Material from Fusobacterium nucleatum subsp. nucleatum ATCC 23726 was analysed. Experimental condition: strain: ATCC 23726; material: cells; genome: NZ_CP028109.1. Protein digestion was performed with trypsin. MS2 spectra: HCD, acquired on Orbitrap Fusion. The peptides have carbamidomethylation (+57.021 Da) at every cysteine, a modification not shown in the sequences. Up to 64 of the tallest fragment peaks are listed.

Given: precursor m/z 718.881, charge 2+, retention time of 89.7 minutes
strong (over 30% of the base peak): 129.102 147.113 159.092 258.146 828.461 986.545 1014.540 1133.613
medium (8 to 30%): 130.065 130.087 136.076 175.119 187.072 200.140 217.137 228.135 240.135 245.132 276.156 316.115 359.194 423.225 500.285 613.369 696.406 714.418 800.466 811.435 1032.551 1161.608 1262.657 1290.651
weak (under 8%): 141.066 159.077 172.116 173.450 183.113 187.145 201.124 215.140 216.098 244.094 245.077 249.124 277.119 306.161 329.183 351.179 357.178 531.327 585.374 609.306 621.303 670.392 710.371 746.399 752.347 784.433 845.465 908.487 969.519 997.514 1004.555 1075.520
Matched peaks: y1-H2O (129.102), y1-NH3 (130.087), y1 (147.113), imm(W) (159.092), int. LT-CO (187.145), int. LT (215.140), int. TN (216.098), int. FE-CO (249.124), y2-H2O (258.146), y2 (276.156), int. FE (277.119), int. ITN (329.183), y3 (423.225), b4 (500.285), a5 (585.374), y4 (609.306), b5 (613.369), b6-H2O (696.406), precursor-NH3++ (710.371), b6 (714.418), a7 (800.466), b7-NH3 (811.435), b7 (828.461), a8 (986.545), b8-NH3 (997.514), b8 (1014.540), a9 (1133.613), b9 (1161.608), y10-H2O (1262.657), b10 (1290.651)
Best match: RLTEITNWFEK (prob. 0.99)
Molecular formula: C66H101N17O19 | Calculated mass: 1435.7460 Da | Intensity explained: 72% | Organism: Fusobacterium nucleatum